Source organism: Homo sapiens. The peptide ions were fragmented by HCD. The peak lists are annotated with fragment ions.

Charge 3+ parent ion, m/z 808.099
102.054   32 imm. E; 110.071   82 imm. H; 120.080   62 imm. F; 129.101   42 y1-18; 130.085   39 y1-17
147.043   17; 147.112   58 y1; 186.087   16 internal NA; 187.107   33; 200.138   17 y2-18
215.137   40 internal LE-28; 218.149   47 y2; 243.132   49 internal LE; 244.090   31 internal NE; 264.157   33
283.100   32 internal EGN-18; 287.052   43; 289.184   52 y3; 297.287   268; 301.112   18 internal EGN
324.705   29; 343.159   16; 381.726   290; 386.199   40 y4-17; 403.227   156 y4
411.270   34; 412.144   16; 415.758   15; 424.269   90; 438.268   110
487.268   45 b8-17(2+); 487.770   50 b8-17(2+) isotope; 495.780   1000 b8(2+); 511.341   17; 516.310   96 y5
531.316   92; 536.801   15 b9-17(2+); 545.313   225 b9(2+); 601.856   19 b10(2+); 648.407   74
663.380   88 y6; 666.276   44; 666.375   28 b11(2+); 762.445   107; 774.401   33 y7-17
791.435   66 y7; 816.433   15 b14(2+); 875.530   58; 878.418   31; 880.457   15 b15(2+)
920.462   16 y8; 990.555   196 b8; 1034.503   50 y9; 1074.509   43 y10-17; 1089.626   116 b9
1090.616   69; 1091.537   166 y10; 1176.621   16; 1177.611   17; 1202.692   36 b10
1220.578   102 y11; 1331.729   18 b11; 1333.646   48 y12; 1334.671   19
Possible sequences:
#1 [Acetyl]-RLGEHNIKVLEGNEQFINAAK, very strong, 98%
Modifications: acetylation on the N-terminus
Formula: C106H172N32O33
Calculated monoisotopic mass: 2421.2765 Da
Bonds covered: 13 of 20
From protein: Trypsin-3 (PRSS3, P35030)
Residues: 129-149
Taxon: Homo sapiens
Neutral mass: 2421.275 Da
Order not fixed by the main ion series: R1-K8